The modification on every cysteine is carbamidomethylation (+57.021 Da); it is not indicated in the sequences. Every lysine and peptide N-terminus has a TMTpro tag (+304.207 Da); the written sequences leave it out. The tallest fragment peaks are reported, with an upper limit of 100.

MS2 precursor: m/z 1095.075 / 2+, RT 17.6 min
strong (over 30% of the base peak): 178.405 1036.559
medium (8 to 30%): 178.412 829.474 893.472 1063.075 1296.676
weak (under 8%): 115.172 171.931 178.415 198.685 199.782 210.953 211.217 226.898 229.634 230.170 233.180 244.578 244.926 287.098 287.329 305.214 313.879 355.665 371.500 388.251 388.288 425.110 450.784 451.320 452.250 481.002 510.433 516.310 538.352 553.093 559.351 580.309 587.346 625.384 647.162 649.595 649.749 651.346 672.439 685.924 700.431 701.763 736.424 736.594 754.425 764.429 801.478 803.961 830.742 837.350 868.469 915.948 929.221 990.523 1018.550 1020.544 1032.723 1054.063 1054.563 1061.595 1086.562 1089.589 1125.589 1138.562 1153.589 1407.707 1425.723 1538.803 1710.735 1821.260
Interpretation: M(+15.99)QALEPYPANESSK
Estimated confidence: 99%
Mods: oxidation on M1; Protein's organism: Homo sapiens; Observed mass: 2188.135 Da; Order taken from the database: P8-A9
Labelled peaks:
ion	m/z
tag ion	305.21
y1	451.32
b1	452.25
b2-CH4SO	516.31
y2	538.35
b2	580.31
b3-CH4SO	587.35
y3	625.38
b3	651.35
b4-CH4SO	700.43
y4	754.43
b4	764.43
b5-CH4SO	829.47
y5	868.47
b5	893.47
b6	990.52
y7-H2O	1018.55
y7	1036.56
precursor-CH4SO++	1063.08
precursor-NH3++	1086.56
b7-CH4SO	1089.59
a7	1125.59
b7	1153.59
y9	1296.68
y10-H2O	1407.71
y10	1425.72
y11	1538.80

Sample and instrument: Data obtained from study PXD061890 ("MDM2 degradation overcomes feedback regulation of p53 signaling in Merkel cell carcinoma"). The specimen is from Homo sapiens. Protease for the digest: trypsin. The mass spectrometer used was Orbitrap Fusion Lumos, with HCD as the fragmentation method.